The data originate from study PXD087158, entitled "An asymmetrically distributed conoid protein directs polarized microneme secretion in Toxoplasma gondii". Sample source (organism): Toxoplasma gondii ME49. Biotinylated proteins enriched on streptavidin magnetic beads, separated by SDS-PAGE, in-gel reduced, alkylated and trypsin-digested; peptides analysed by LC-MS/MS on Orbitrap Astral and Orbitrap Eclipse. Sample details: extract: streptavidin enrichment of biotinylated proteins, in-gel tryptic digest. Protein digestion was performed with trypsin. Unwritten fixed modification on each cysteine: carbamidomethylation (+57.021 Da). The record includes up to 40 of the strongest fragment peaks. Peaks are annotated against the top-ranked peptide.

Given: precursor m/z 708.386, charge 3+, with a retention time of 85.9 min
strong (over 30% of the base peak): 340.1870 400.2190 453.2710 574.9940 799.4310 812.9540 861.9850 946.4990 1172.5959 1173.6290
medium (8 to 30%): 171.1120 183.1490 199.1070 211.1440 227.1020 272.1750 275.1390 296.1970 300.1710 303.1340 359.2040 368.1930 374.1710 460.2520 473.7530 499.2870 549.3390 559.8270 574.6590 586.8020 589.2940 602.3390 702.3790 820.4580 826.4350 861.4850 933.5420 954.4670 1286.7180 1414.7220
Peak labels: {"799.4310": "y7+", "1172.5959": "y10+", "340.1870": "int PLE", "453.2710": "int IPLE", "400.2190": "y7++", "946.4990": "y8+", "702.3790": "y6+", "227.1020": "int PE", "586.8020": "y10++", "183.1490": "int IP-CO", "589.2940": "y5+", "211.1440": "int IP", "820.4580": "b8-H2O+", "460.2520": "y4+", "473.7530": "y8++", "499.2870": "b5+", "368.1930": "b4-H2O+", "374.1710": "int PEF", "171.1120": "b2+", "199.1070": "int TP", "1414.7220": "y12+", "359.2040": "y3+", "933.5420": "b9-H2O+"}
Leading candidate: LGQSIPLELPEFPLETPSR
Chance of being right: 0.99
Modified residues: none
Elemental formula: C97H155N23O30
Explained intensity: 61%
Bonds covered: 10 of 18
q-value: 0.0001
Organism: Toxoplasma gondii
Neutral mass: 2122.136 Da
Order not shown by the fragments: L1-G2, Q3-I5, P6-L7, E8-L9, P10-E11, P17-R19